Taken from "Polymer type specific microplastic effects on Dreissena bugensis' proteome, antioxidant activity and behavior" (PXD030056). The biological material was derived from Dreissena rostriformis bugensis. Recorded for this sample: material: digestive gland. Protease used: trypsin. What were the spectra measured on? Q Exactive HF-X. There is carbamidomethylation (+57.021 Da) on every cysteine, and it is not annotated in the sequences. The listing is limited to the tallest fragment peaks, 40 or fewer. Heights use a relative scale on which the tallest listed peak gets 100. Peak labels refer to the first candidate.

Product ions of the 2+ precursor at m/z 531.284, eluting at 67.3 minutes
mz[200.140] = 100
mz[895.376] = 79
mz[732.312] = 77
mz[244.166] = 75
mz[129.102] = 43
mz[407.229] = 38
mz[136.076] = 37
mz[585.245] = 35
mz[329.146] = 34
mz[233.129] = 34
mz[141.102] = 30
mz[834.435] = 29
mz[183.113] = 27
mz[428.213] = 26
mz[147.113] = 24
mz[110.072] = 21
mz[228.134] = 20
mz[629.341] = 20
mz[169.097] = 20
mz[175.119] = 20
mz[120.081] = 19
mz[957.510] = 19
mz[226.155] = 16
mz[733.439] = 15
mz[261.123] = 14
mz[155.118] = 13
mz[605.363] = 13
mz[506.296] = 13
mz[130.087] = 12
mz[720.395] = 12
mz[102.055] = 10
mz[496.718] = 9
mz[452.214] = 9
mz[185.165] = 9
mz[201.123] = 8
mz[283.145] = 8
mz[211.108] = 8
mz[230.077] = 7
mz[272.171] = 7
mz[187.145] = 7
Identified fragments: y1 +K = 147.113 | y2 +P = 244.166 | y3 +Y = 407.229 | y4 +V = 506.296 | y5 +V = 605.363 | y6 +D = 720.395 | y7 +N = 834.435 | b2 +NL = 228.134 | y1-H2O = 129.102 | y1-NH3 = 130.087 | y2-H2O = 226.155 | b2-NH3 = 211.108 | a2 = 200.140 | NDV internal = 329.146 | NDVV internal = 428.213 | immonium Y = 136.076
Candidate peptides:
1. NLNDVVYPK (confidence 99%)
Modifications: none; Chemical formula: C48H76N12O15; Monoisotopic mass: 1060.5553 Da; Bond coverage: 7 of 8; Source protein: Glutathione S-transferase (DPMN_178988, A0A9D4ED59); Position in protein: 120-128; Order not shown by the fragments: N1-L2